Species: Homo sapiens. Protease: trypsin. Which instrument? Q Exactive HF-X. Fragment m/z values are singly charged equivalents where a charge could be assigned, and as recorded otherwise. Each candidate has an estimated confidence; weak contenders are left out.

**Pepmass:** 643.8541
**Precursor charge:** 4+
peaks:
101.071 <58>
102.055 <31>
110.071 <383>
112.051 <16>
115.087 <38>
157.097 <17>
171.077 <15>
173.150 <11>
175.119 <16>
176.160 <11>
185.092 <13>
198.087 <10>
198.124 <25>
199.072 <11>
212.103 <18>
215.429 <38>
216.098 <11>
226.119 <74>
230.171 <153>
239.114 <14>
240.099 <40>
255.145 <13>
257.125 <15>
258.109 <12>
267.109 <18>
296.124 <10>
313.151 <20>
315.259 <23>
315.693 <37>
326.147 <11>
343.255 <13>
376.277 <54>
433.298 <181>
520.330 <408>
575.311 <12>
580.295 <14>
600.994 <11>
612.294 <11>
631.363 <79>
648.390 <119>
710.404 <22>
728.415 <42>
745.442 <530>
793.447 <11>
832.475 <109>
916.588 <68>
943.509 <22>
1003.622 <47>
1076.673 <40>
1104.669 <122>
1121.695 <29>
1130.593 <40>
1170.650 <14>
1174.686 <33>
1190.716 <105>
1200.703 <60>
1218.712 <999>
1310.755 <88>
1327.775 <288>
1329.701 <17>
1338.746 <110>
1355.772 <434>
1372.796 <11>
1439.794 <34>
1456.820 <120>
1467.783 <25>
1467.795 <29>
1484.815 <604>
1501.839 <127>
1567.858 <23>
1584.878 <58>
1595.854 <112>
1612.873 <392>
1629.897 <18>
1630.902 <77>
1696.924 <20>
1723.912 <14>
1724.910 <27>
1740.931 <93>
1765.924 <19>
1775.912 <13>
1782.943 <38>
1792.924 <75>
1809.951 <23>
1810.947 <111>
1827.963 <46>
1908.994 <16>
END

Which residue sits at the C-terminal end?
K, lysine.

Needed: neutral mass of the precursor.
The m/z less the proton mass (1.00728), all multiplied by 4, is 2571.387 Da.

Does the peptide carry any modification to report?
Yes, it has a TMT 6/10/11-plex tag on the N-terminus, a TMT 6/10/11-plex tag on K2 and a TMT 6/10/11-plex tag on K17.

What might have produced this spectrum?
* [+229.1629]-IK[+229.1629]SESTNHEQQSPQSGK[+229.1629], 99%

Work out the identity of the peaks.
b7 1218.712 | b9 1484.815 | y5 745.442 | b8 1355.772 | y3 520.330 | b10 1612.873 | H immonium 110.071 | a8 1327.775 | y2 433.298 | cleaved tag 230.171 | b6 1104.669 | a9 1456.820 | y4 648.390 | b10-NH3 1595.854 | b12-NH3 1810.947 | b8-NH3 1338.746 | y6 832.475 | a7 1190.716 | b11 1740.931 | y4-NH3 631.363 | internal PQ 226.119 | b4 916.588 | b7-H2O 1200.703 | Q immonium 101.071 | a10 1584.878 | y1 376.277 | b5 1003.622 | b12 1827.963 | y5-NH3 728.415 | a6 1076.673 | internal EQ-H2O 240.099 | y4-H2O(2+) 315.693 | E immonium 102.055 | b11-NH3 13C 1724.910 | b9-NH3 1467.783 | internal PQ-CO 198.124 | a1 315.259 | b12-H2O 1809.951 | y7-NH3 943.509 | internal QSP 313.151 | internal HE 267.109 | internal SP-CO 157.097 | internal QQ 257.125 | b11-NH3 1723.912 | internal HE-CO 239.114 | internal SP 185.092 | b1 343.255 | internal EQ 258.109 | internal TN 216.098 | internal TN-H2O 198.087